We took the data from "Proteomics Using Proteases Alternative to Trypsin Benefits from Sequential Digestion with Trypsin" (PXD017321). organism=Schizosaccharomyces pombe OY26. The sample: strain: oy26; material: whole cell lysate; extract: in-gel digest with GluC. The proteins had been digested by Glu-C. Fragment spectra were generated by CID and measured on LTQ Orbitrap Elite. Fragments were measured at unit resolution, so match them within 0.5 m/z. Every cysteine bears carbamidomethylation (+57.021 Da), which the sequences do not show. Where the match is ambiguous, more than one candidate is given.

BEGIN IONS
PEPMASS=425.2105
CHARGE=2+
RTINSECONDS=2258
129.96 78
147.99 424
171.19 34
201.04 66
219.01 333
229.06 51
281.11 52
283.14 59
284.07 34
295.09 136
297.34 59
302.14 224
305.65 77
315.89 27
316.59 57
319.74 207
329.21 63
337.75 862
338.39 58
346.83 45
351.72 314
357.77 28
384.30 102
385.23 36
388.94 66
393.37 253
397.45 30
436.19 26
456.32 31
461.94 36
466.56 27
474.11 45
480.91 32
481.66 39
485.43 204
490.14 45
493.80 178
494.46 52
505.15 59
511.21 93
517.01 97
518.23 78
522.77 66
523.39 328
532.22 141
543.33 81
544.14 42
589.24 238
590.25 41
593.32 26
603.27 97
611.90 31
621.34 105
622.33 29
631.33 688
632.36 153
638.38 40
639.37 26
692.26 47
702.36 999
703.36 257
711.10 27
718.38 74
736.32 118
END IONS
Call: IDRM[Oxidation]VAE
Conf.: high, 99%
PTMs: oxidation on M4
Formula: C34H60N10O13S
Intensity explained: 48%
Backbone bonds with an ion: 6 of 6
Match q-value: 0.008
Source protein: Probable heat shock protein ssa2 (ssa2, O59855)
Protein's organism: Schizosaccharomyces pombe
Precursor neutral mass: 848.406 Da
Peak annotations: 147.99 [y1] | 219.01 [y2] | 621.34 [y5] | 736.32 [y6] | 229.06 [b2] | 385.23 [b3] | 532.22 [b4] | 631.33 [b5] | 702.36 [b6] | 351.72 [b6^2] | 302.14 [y5-H2O^2] | 718.38 [y6-H2O] | 603.27 [y5-H2O or a5] | 622.33 [y5 M+1] | 632.36 [b5 M+1] | 703.36 [b6 M+1]